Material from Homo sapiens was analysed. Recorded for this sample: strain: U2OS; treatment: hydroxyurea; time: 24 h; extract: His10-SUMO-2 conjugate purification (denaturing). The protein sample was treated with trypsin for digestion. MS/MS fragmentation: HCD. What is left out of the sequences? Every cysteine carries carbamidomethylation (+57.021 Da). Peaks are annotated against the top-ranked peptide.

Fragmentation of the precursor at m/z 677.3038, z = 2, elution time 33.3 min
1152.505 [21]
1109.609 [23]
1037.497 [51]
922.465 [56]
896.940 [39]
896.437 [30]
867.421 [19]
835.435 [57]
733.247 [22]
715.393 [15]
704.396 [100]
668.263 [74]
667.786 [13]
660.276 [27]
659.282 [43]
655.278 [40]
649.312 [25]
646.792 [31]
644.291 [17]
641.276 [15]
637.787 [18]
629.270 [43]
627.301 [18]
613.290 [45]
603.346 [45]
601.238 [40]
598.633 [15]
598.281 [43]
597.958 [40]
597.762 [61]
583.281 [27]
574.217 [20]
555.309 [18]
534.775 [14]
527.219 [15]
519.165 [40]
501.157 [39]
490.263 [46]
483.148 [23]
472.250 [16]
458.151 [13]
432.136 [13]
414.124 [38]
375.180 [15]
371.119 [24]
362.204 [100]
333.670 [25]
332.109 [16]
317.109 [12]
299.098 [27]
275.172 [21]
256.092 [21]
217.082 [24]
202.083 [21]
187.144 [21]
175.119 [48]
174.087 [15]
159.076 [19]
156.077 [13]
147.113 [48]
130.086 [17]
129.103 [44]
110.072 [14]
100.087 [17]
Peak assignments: y1 +K = 147.113, y2 +Q = 275.172, y3 +S = 362.204, y4 +Q = 490.263, y5 +L = 603.346, y6 +T = 704.396, y7 +M = 835.435, y8 +S = 922.465, y9 +D = 1037.497, b2 +(+43.01)-GT = 202.083, b3 +D = 317.109, b4 +D = 432.136, b5 +S = 519.165, y1-H2O = 129.103, y1-NH3 = 130.086, y4-H2O = 472.250, b3-H2O = 299.098, b4-H2O = 414.124, b5-H2O = 501.157, b7-H2O = 733.247, a2 = 174.087, int. TD = 217.082, int. TDD = 332.109
Peptide: (+43.01)-GTDDSMTLQSQK [0.99]
Explained intensity: 44%
Cleavages seen: 10 of 11
Protein's organism: Homo sapiens
Precursor neutral mass: 1352.593 Da
Residues the ladder does not order: G1-T2